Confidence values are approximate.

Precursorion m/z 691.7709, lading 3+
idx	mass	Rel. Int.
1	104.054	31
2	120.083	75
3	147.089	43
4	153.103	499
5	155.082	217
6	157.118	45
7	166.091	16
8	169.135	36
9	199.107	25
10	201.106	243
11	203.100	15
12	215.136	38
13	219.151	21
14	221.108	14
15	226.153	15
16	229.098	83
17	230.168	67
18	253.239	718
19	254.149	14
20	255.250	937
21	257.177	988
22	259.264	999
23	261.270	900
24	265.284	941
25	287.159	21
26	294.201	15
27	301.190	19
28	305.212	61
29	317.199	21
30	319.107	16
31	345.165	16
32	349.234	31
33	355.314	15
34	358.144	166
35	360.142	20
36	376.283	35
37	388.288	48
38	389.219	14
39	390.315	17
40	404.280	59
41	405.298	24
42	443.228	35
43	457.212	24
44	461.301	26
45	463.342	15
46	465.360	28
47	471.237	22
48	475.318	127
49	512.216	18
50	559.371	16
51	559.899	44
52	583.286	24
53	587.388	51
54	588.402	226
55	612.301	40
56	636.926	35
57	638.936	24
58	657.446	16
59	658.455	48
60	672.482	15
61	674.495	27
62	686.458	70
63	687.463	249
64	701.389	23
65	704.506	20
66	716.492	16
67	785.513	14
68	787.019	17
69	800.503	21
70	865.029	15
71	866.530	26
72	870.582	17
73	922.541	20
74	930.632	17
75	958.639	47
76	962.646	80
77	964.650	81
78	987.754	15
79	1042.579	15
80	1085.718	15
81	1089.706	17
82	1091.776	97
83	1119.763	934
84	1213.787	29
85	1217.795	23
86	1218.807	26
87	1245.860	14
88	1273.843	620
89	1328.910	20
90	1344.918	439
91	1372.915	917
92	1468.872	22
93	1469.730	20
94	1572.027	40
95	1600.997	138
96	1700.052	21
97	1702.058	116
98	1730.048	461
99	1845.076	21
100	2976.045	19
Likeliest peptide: [TMTpro]-VAIVK[TMTpro]PGVPMEIVL
Estimated probability: 0.99
Formula: C85[13C]14H171N17[15N]4O23S | Theoretical neutral mass: 2072.2929 Da | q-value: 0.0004 | Stretches of unproven order: P6-G7, P9-M10, I12-L14
Assigned peaks:
- 104.054: imm M
- 254.149: int(PGV)
- 305.212: tag ion
- 358.144: int(PME)
- 376.283: a1
- 404.280: b1
- 457.212: int(VPME)
- 475.318: b2
- 588.402: b3
- 687.463: b4
- 701.389: y6
- 716.492: int(AIVK[TMTpro])
- 1091.776: a5
- 1119.763: b5
- 1273.843: b7
- 1344.918: a8
- 1372.915: b8
- 1468.872: y11-NH3
- 1600.997: b10
- 1702.058: a11
- 1730.048: b11

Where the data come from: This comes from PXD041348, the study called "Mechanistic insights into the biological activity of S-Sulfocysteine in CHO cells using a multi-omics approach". Sample source (organism): Cricetulus griseus. Conditions of this sample: run type: fraction series; strain: CHO-K1 GS; material: cells; extract: tryptic peptides, high pH reversed-phase fraction; fraction: fraction 4. The sample was digested using trypsin. The data come from timsTOF Pro.